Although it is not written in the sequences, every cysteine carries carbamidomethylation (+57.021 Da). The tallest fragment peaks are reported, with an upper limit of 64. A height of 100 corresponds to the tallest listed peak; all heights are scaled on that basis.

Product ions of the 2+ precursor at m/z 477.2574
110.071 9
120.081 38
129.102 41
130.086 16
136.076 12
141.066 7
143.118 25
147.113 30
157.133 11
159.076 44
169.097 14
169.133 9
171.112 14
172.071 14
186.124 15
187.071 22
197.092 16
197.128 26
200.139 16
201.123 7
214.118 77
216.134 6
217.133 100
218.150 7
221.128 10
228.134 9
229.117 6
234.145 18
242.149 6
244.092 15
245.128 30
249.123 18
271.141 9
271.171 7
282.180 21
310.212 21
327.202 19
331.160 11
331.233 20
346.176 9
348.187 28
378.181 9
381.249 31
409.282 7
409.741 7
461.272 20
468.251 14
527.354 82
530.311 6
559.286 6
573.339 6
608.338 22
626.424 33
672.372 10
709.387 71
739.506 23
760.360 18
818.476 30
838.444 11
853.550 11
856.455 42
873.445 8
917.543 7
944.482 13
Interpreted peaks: y1+ +K at 147.113; y2+ +S at 234.145; y3+ +N at 348.187; y4+ +L at 461.272; y5+ +F at 608.338; y6+ +T at 709.387; y7+ +F at 856.455; b2+ +PF at 245.128; b3+ +T at 346.176; y1-H2O+ at 129.102; y1-NH3+ at 130.086; y2-H2O+ at 216.134; y3-NH3+ at 331.160; y7-H2O+ at 838.444; a2+ at 217.133; prec-H2O++ at 468.251; imm(F) at 120.081
First choice: PFTFLNSK (99%)
Monoisotopic mass: 952.5018 Da; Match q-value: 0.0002; Protein: Myelin-associated oligodendrocyte basic protein (MOBP, Q13875); Position in protein: 29-36; Precursor neutral mass: 952.500 Da; Peptide ends: one end was not made by the enzyme; Residues the ladder does not order: none

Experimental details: The specimen is from Homo sapiens. Sample details: material: brain; extract: sarkosyl-insoluble fraction; method: label-free LC-MS/MS, Q Exactive Plus. Proteolysis was carried out with trypsin. Fragmentation used: HCD.